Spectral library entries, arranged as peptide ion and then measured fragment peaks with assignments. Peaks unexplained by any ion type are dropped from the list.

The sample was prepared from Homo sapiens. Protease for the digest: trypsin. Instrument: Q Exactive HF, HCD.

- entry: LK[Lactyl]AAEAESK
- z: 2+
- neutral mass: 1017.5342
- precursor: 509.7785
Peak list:
201.088 / 11 (int AE)
209.102 / 11 (y4-NH3^2)
216.133 / 11 (y2-H2O)
234.145 / 42 (y2)
244.167 / 24 (int K[Lactyl]A-CO)
272.126 / 14 (int AAE)
272.160 / 18 (int K[Lactyl]A)
314.208 / 45 (b2)
385.243 / 15 (b3)
434.222 / 24 (y4)
563.264 / 16 (y5)
634.306 / 31 (y6)
705.343 / 100 (y7)
905.458 / 30 (y8)
//
ID confidence: high, 90%